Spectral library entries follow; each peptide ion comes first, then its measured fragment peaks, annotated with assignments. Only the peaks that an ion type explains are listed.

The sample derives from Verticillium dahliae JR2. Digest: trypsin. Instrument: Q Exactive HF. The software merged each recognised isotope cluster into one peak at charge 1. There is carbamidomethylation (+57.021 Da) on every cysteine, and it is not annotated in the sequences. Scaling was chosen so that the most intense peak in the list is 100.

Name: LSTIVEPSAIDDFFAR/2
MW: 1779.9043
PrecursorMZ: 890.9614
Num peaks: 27
175.119 2 y1
185.166 3 internal IV-CO
187.145 5 internal TI-CO
197.129 2 internal TI-H2O
201.124 3 b2
213.160 3 internal IV
215.140 2 internal TI
229.120 4 internal VE
284.161 28 b3-H2O
302.172 7 b3
314.207 1 internal TIV
342.203 2 internal IVE
387.261 4 a4
397.243 8 b4-H2O
401.238 3 internal STIV
415.254 5 b4
540.297 10 y4
655.322 9 y5
770.340 4 y6
883.424 6 y7
954.464 3 y8
1041.503 4 y9
1120.545 2 y10-H2O
1138.553 100 y10
1249.581 10 y11-H2O
1267.600 34 y11
1366.667 32 y12
Estimated probability: 99%

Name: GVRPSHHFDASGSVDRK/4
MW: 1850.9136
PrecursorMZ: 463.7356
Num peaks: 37
129.102 14 a2
130.087 3 y1-NH3
147.113 4 y1
152.110 6 y2^2
159.077 6 internal AS
259.158 5 y4^2
263.101 13 internal FD
285.135 2 internal HF
286.188 4 y2-NH3
302.675 11 y5^2
303.214 22 y2
313.197 10 b3
331.182 3 y6^2
345.168 4 b9^3
371.201 4 internal VDR
374.700 4 y7^2
400.162 5 internal HFD
401.215 6 y3-NH3
418.241 65 y3
459.227 3 prec-H2O^4
517.315 17 y4
596.288 4 b11^2
604.336 19 y5
606.349 32 a6
615.788 6 b12-H2O^2
624.791 4 b12^2
634.344 80 b6
661.364 24 y6
743.407 33 a7
748.391 5 y7
771.400 39 b7
819.440 3 y8
918.468 16 b8
1033.485 100 b9
1104.533 25 b10
1173.556 22 b11-H2O
1317.608 9 b13-H2O
Estimated probability: 99%